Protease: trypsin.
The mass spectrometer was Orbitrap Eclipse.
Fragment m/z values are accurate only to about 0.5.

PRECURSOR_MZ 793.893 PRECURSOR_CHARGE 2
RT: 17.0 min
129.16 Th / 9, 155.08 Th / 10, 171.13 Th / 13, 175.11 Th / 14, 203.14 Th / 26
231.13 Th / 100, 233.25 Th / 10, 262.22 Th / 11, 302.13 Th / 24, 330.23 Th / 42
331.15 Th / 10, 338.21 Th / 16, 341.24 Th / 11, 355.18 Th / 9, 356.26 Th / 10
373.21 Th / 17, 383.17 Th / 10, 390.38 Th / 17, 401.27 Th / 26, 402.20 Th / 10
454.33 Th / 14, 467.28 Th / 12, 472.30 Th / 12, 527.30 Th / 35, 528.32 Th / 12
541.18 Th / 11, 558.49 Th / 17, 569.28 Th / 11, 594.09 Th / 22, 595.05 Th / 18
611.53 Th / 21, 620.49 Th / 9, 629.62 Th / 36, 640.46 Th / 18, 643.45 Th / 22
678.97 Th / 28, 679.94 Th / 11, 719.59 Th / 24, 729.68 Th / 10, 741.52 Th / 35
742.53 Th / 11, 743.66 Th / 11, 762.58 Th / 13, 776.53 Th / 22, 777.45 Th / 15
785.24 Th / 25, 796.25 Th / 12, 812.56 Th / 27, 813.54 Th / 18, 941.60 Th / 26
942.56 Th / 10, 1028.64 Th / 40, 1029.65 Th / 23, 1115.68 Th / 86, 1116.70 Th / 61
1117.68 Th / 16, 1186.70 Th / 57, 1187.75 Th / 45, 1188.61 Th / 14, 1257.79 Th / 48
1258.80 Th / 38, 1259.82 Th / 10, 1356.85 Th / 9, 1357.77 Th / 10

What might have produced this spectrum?
TEVAASSEATLHQSR 99%

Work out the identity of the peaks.
175.11 = y1, 203.14 = a2, 231.13 = b2, 262.22 = y2, 330.23 = b3, 390.38 = y3, 401.27 = b4, 402.20 = b4 isotope, 454.33 = b5-H2O, 472.30 = b5, 527.30 = y4, 528.32 = y4 isotope, 558.49 = y10++, 594.09 = y11++, 629.62 = y12++, 640.46 = y5, 678.97 = y13++, 741.52 = y6, 742.53 = y6 isotope, 785.24 = p-H2O++, 812.56 = y7, 813.54 = y7 isotope, 941.60 = y8, 942.56 = y8 isotope, 1028.64 = y9, 1029.65 = y9 isotope, 1115.68 = y10, 1116.70 = y10 isotope, 1186.70 = y11, 1187.75 = y11 isotope, 1257.79 = y12, 1258.80 = y12 isotope, 1356.85 = y13, 1357.77 = y13 isotope

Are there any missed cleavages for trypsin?
No.

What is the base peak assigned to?
The m/z 231.13 peak is b2, meaning the first 2 residues (TE), charge 1+.